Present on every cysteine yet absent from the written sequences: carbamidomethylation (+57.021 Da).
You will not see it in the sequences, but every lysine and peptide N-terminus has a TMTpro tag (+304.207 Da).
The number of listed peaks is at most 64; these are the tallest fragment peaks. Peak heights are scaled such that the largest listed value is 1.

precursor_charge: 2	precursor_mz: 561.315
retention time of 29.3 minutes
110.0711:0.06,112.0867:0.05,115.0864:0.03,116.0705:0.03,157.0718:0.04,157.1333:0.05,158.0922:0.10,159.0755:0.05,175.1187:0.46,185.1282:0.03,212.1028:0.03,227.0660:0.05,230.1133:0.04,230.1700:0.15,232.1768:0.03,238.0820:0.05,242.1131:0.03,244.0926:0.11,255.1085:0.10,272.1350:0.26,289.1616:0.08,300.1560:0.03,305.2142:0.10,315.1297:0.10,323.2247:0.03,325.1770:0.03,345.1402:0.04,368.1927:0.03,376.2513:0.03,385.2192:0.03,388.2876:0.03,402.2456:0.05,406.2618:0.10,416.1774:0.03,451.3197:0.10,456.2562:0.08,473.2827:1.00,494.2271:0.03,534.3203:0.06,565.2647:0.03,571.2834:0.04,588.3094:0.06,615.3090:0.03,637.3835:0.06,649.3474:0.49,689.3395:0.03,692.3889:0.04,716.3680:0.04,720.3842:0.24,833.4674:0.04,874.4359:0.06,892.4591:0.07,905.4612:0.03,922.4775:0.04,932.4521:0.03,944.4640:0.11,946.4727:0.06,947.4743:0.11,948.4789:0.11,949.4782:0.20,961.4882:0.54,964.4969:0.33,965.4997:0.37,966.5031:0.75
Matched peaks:
  175.1187 y(1)+ +R
  289.1616 y(2)+ +N
  402.2456 y(3)+ +I
  473.2827 y(4)+ +A
  588.3094 y(5)+ +D
  716.3680 y(6)+ +Q
  406.2618 b(1)+ +T
  534.3203 b(2)+ +Q
  649.3474 b(3)+ +D
  720.3842 b(4)+ +A
  833.4674 b(5)+ +I
  158.0922 y(1)-NH3+
  272.1350 y(2)-NH3+
  385.2192 y(3)-NH3+
  456.2562 y(4)-NH3+
  571.2834 y(5)-NH3+
  692.3889 a(4)+
  157.1333 AI-CO internal
  185.1282 AI internal
  244.0926 QD internal
  300.1560 DAI internal
  315.1297 QDA internal
  112.0867 imm R-NH3
  305.2142 tag ion
Hits: {"TQDAINR": 0.99}
Modified residues: only the fixed ones
Calculated monoisotopic mass: 1120.6161 Da
Matched intensity: 48%
Bond coverage: 6 of 6
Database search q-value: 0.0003
Protein: DDRGK domain-containing protein 1 (Ddrgk1, Q80WW9)
Organism: Mus musculus
Order not fixed by the main ion series: none

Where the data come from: The sample under study is from Mus musculus. Recorded for this sample: material: chondrocytes; extract: total protein (unenriched); fraction: 04. The sample was digested using trypsin. What were the spectra measured on? Orbitrap Fusion Lumos.